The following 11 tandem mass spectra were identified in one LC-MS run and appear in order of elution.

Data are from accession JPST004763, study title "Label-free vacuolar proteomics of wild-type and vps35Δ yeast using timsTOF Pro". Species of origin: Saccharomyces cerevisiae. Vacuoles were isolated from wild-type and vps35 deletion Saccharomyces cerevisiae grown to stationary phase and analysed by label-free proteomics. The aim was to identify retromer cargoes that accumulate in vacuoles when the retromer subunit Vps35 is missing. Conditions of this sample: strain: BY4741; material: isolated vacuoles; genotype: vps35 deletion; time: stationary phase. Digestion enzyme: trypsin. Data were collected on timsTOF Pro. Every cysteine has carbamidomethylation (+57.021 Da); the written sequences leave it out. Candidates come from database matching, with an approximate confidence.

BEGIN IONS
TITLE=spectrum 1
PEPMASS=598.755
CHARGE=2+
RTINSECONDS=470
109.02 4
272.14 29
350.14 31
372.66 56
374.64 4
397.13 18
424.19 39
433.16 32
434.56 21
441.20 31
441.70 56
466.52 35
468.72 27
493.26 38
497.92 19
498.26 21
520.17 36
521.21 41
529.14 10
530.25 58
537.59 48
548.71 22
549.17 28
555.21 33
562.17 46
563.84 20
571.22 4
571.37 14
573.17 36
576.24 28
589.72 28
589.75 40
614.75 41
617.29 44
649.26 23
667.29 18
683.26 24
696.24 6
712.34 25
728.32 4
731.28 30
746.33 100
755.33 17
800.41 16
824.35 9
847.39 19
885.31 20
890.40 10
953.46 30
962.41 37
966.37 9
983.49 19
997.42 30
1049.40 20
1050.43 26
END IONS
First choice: FSDTESPEER
Probability: 0.99
Explained peaks: [(530.25, "y_4"), (617.29, "y_5"), (746.33, "y_6"), (847.39, "y_7"), (424.19, "y_7 2+"), (962.41, "y_8"), (350.14, "b_3"), (728.32, "y_6-H2O"), (649.26, "b_6-H2O"), (589.75, "precursor-H2O 2+"), (433.16, "SDTE internal")]

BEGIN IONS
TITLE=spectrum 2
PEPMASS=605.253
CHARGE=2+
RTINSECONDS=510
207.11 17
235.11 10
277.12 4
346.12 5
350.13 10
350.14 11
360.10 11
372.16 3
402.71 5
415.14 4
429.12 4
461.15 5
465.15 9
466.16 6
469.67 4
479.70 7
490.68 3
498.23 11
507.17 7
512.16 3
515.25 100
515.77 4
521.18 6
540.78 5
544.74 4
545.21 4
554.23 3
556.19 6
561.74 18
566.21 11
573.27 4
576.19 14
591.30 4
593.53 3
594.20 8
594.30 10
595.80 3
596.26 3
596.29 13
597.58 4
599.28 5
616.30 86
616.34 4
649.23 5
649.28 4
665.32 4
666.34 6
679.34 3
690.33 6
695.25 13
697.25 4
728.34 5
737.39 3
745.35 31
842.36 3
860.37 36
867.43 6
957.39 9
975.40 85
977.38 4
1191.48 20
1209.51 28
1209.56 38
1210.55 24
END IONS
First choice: FSDSEENEPR
Probability: 0.90
Explained peaks: [(515.25, "y_4"), (860.37, "y_7"), (975.40, "y_8"), (235.11, "b_2"), (350.13, "b_3"), (566.21, "b_5"), (695.25, "b_6"), (498.23, "y_4-NH3"), (842.36, "y_7-H2O"), (957.39, "y_8-H2O"), (479.70, "y_8-NH3 2+"), (207.11, "a_2"), (596.26, "precursor-H2O 2+"), (346.12, "SEE internal"), (461.15, "DSEE internal")]

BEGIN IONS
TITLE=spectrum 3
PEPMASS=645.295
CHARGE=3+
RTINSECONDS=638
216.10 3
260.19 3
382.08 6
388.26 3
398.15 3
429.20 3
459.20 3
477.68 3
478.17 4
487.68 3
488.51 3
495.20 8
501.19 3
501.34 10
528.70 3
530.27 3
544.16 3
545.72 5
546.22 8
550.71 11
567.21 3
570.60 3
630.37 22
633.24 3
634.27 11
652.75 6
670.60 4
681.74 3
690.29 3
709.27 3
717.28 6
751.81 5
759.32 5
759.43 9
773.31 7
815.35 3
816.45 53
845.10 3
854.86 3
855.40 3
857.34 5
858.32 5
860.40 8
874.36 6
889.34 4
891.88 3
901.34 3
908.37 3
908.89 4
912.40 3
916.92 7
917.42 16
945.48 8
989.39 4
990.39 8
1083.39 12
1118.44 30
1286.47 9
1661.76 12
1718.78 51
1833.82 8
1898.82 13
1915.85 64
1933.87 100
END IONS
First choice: TNGTRDDNDEGEELQLK
Probability: 0.99
Explained peaks: [(260.19, "y_2"), (388.26, "y_3"), (501.34, "y_4"), (630.37, "y_5"), (759.43, "y_6"), (816.45, "y_7"), (945.48, "y_8"), (1661.76, "y_14"), (1718.78, "y_15"), (916.92, "y_16 2+"), (216.10, "b_2"), (530.27, "b_5"), (874.36, "b_8"), (989.39, "b_9"), (495.20, "b_9 2+"), (1118.44, "b_10"), (652.75, "b_12 2+"), (717.28, "b_13 2+"), (857.34, "b_8-NH3"), (550.71, "b_10-H2O 2+"), (1286.47, "b_12-H2O"), (1933.87, "precursor"), (429.20, "GEEL internal")]

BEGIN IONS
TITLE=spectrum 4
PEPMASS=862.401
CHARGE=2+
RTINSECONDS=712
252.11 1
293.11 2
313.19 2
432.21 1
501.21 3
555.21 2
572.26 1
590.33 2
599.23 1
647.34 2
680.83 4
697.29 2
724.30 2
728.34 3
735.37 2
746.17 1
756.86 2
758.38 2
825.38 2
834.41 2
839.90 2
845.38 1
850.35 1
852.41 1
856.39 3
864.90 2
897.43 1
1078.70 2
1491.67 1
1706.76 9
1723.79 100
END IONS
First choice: SEFHNIQNEYESVK
Probability: 0.90
Explained peaks: [(680.83, "y_11 2+"), (501.21, "b_4"), (728.34, "b_6"), (856.39, "b_7"), (1723.79, "precursor")]

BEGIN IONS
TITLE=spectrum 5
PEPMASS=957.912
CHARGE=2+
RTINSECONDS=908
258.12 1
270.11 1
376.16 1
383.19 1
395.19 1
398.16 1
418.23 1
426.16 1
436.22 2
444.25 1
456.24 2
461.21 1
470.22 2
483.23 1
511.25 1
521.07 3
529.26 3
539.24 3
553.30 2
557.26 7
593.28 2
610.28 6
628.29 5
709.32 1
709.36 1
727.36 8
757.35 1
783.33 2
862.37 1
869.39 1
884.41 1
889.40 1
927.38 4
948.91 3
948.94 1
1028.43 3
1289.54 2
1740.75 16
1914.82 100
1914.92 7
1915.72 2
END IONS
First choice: SSPDGLAVCTGSWDSTM[Oxidation]K
Probability: 0.90
Explained peaks: [(395.19, "y_3"), (783.33, "y_6"), (927.38, "y_8"), (1028.43, "y_9"), (1740.75, "y_16"), (557.26, "b_6"), (628.29, "b_7"), (727.36, "b_8"), (418.23, "y_4-CH4SO"), (862.37, "y_16-NH3 2+"), (426.16, "b_5-H2O"), (539.24, "b_6-H2O"), (610.28, "b_7-H2O"), (709.36, "b_8-H2O"), (869.39, "b_9-H2O"), (948.91, "precursor-H2O 2+"), (1914.82, "precursor"), (270.11, "PDG internal"), (383.19, "PDGL internal"), (553.30, "PDGLAV internal")]

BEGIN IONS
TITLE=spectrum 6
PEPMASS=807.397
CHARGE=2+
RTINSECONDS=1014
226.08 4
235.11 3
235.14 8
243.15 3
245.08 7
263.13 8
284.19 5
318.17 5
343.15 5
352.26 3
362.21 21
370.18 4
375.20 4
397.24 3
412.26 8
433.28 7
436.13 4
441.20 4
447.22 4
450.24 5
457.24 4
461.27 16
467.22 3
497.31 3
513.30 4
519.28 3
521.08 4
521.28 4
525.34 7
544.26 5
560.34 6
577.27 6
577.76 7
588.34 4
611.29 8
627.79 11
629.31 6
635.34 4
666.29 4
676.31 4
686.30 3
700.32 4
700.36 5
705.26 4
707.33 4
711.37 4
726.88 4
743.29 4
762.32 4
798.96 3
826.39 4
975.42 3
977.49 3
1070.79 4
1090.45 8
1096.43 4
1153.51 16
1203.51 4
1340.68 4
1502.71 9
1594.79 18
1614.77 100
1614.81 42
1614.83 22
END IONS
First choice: YVVVPETSQDMAFK
Probability: 0.90
Explained peaks: [(611.29, "y_5"), (826.39, "y_7"), (1153.51, "y_10"), (577.27, "y_10 2+"), (263.13, "b_2"), (362.21, "b_3"), (461.27, "b_4"), (235.14, "a_2"), (433.28, "a_4")]

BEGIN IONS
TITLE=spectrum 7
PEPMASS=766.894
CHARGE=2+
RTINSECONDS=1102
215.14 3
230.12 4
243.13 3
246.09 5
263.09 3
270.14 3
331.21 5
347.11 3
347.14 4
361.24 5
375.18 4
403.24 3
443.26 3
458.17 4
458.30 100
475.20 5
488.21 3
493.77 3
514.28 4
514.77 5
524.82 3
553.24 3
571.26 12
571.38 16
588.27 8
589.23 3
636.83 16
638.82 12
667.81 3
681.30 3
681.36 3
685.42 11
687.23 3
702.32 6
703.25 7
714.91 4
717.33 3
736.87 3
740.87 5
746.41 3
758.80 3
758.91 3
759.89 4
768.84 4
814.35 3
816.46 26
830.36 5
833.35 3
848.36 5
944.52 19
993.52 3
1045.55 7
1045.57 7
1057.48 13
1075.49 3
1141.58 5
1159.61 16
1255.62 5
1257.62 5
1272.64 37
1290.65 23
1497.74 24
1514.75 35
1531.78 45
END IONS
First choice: EIMNTQMNIPTLK
Probability: 0.99
Explained peaks: [(361.24, "y_3"), (458.30, "y_4"), (571.38, "y_5"), (685.42, "y_6"), (816.46, "y_7"), (944.52, "y_8"), (1045.57, "y_9"), (1159.61, "y_10"), (1290.65, "y_11"), (488.21, "b_4"), (717.33, "b_6"), (848.36, "b_7"), (1075.49, "b_9"), (514.28, "y_9-H2O 2+"), (514.77, "y_9-NH3 2+"), (1272.64, "y_11-H2O"), (636.83, "y_11-H2O 2+"), (571.26, "b_5-H2O"), (830.36, "b_7-H2O"), (1057.48, "b_9-H2O"), (215.14, "a_2"), (230.12, "TQ internal"), (246.09, "MN internal"), (347.14, "MNT internal"), (475.20, "MNTQ internal")]

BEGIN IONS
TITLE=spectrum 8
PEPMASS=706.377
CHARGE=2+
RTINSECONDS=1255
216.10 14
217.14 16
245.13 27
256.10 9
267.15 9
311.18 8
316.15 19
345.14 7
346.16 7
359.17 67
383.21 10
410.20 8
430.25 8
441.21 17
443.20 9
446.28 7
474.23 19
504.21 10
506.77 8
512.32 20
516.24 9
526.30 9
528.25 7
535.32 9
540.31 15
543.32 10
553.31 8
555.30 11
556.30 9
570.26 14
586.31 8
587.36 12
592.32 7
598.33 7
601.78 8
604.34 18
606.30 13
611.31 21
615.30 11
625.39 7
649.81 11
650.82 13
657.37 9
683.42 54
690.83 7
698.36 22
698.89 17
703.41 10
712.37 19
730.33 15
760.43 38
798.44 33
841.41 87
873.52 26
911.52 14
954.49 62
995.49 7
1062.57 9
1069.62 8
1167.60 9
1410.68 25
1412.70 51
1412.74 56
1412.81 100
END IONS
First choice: LMNVLETGIMYK
Probability: 0.90
Explained peaks: [(441.21, "y_3"), (611.31, "y_5"), (712.37, "y_6"), (841.41, "y_7"), (954.49, "y_8"), (1167.60, "y_10"), (245.13, "b_2"), (359.17, "b_3"), (553.31, "b_5-H2O"), (217.14, "a_2")]

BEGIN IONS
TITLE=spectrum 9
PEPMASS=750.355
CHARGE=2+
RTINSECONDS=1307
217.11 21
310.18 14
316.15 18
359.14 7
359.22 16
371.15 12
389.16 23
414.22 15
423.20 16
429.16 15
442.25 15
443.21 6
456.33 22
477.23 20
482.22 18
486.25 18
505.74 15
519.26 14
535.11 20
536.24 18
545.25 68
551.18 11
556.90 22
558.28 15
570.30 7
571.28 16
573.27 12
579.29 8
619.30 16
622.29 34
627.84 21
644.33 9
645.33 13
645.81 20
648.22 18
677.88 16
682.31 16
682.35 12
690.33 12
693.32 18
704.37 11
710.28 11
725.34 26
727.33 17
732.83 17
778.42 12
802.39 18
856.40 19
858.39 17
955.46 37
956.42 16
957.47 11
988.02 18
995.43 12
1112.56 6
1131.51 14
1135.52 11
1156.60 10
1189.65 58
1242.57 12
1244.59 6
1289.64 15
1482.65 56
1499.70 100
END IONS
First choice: WAMGVVMFTGGDTK
Probability: 0.90
Explained peaks: [(477.23, "y_5"), (725.34, "y_7"), (856.40, "y_8"), (955.46, "y_9"), (1242.57, "y_12"), (389.16, "b_3"), (545.25, "b_5"), (644.33, "b_6"), (519.26, "y_10-NH3 2+"), (371.15, "b_3-H2O")]

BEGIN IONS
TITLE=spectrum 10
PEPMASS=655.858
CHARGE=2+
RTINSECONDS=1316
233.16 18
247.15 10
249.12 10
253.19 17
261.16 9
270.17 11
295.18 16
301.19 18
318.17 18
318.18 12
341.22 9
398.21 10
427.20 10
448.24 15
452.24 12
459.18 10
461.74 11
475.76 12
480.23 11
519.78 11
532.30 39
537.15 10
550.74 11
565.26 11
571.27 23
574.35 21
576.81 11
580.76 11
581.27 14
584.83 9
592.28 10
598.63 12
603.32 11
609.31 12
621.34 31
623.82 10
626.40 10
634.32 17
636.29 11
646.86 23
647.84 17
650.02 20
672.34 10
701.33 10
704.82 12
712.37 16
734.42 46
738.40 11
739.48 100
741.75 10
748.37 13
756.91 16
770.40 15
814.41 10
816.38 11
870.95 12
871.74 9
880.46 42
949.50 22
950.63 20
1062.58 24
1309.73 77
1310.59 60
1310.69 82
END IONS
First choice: TFLSQLNVFNK
Probability: 0.90
Explained peaks: [(261.16, "y_2"), (621.34, "y_5"), (734.42, "y_6"), (949.50, "y_8"), (1062.58, "y_9"), (249.12, "b_2"), (646.86, "precursor-H2O 2+")]

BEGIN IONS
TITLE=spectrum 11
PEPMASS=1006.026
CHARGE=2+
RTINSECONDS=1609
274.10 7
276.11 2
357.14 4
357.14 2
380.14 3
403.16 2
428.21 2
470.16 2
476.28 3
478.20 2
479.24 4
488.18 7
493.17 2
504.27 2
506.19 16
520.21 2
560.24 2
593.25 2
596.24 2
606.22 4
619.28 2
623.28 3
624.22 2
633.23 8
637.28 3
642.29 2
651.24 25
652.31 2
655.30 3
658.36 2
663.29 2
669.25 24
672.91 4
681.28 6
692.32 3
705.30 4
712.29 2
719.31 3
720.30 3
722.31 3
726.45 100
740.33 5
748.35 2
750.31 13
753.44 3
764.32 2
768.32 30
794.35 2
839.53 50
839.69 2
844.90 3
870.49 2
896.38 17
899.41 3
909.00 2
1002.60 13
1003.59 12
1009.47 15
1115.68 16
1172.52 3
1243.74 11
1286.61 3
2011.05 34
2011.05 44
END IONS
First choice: SADMTYVQLYIPLEVIR
Probability: 0.99
Explained peaks: [(726.45, "y_6"), (839.53, "y_7"), (1002.60, "y_8"), (1115.68, "y_9"), (1243.74, "y_10"), (753.44, "y_12 2+"), (274.10, "b_3"), (506.19, "b_5"), (669.25, "b_6"), (768.32, "b_7"), (896.38, "b_8"), (1009.47, "b_9"), (1172.52, "b_10"), (488.18, "b_5-H2O"), (651.24, "b_6-H2O"), (750.31, "b_7-H2O"), (2011.05, "precursor")]